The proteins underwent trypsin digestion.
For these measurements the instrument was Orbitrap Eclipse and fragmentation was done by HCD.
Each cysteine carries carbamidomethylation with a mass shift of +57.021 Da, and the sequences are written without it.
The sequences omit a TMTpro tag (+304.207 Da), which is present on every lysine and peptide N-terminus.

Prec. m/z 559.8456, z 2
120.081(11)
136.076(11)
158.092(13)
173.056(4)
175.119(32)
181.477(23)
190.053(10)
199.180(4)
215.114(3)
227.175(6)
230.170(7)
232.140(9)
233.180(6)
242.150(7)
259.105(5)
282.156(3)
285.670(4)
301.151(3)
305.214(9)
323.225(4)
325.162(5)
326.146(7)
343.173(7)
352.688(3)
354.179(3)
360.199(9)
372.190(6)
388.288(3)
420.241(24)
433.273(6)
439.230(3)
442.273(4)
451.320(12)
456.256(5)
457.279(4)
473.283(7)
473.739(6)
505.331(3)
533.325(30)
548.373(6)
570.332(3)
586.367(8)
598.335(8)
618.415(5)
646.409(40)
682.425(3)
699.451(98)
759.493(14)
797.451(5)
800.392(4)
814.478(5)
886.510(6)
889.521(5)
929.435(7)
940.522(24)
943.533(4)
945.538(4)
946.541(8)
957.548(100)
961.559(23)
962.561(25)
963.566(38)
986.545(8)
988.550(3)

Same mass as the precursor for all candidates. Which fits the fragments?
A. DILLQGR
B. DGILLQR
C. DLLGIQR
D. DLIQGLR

Selected: A, DILLQGR. Compare the matched b and y ions: 10 for A, 3 for B, 7 for C and 7 for D.

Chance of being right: 99%
Labelled peaks: {"y1-17": 158.092, "y1": 175.119, "internal IL-28": 199.180, "y2-17": 215.114, "internal IL": 227.175, "y2": 232.140, "internal LQ": 242.150, "intact tag": 305.214, "y3-17": 343.173, "y3": 360.199, "b1": 420.241, "y4-17": 456.256, "y4": 473.283, "a2": 505.331, "b2": 533.325, "y5": 586.367, "a3": 618.415, "b3": 646.409, "y6-17": 682.425, "y6": 699.451, "b4": 759.493}